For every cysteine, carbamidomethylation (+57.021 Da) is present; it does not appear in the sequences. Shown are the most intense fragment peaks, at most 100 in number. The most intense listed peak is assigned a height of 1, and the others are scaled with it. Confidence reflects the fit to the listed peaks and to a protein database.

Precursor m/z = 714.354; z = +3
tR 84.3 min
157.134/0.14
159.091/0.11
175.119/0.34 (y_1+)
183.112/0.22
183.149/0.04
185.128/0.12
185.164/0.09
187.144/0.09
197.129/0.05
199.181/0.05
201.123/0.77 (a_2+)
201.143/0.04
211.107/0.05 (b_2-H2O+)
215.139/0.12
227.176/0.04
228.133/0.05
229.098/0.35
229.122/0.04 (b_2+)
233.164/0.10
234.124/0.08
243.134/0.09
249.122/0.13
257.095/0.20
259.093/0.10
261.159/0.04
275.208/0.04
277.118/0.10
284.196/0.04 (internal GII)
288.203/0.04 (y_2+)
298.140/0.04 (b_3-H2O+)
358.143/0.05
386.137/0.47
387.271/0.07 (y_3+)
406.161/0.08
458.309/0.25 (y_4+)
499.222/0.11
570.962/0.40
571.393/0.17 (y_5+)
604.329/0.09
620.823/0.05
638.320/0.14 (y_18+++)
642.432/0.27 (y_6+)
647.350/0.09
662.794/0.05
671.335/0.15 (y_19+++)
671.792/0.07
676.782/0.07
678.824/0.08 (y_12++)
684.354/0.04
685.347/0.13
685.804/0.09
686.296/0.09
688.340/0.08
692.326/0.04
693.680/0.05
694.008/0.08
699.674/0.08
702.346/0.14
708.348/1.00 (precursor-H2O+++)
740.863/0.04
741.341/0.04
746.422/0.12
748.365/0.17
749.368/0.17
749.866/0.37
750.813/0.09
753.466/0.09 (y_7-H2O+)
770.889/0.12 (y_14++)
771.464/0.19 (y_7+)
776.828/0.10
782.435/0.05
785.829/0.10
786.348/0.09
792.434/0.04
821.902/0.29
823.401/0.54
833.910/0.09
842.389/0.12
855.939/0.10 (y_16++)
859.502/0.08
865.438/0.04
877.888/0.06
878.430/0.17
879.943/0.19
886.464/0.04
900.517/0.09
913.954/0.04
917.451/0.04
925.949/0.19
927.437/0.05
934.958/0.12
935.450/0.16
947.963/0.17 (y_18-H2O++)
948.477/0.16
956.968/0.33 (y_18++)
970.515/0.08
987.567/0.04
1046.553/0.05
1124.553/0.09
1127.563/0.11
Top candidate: EVSDGIIAPGYTEEALAVLR with a calcium ion in place of two protons (+37.947 Da); the site is not settled, 0.90
Protein match: Bifunctional purine biosynthesis protein ATIC (100116524, A0A7M7IVY6)
Position in protein: 337-356
Measured neutral mass: 2140.040 Da

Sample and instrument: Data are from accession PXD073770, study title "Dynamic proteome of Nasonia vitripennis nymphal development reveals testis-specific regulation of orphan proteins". Biological source: Nasonia vitripennis. Proteins were proteolysed with trypsin. The mass spectrometer used for acquisition was Q Exactive HF.